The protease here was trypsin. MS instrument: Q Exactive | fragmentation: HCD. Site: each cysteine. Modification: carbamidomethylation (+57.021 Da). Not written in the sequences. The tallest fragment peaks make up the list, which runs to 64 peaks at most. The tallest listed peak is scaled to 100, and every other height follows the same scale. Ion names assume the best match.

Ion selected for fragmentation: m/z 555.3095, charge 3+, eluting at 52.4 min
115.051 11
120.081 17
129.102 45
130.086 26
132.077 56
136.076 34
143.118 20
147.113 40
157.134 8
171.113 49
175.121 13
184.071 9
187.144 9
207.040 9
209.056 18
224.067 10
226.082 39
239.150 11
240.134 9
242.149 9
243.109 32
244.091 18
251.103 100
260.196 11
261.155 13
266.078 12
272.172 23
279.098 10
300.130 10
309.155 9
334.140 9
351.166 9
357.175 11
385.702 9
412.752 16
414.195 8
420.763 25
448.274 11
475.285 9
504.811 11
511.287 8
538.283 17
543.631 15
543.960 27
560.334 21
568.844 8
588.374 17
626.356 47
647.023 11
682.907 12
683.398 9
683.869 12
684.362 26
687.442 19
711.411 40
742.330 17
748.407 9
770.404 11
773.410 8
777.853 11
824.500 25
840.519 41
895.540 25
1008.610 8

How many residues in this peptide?
It contains 15 residues.

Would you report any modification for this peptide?
The answer is no.

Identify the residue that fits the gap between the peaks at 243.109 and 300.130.
A residue mass of 57.021, that of glycine (G), matches the observed gap of 57.021.

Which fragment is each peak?
129.102 -> y1-H2O, 130.086 -> y1-NH3, 147.113 -> y1, 226.082 -> b2-NH3, 243.109 -> b2, 260.196 -> y2, 300.130 -> b3, 357.175 -> internal IDQ, 412.752 -> y7++, 448.274 -> y8++, 475.285 -> y4, 504.811 -> y9++, 560.334 -> y10-NH3++, 568.844 -> y10++, 588.374 -> y5, 626.356 -> y11++, 682.907 -> y12++, 687.442 -> y6, 711.411 -> y13++, 824.500 -> y7, 895.540 -> y8, 1008.610 -> y9

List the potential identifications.
NQGIDQLAHVINTIK, probability 99%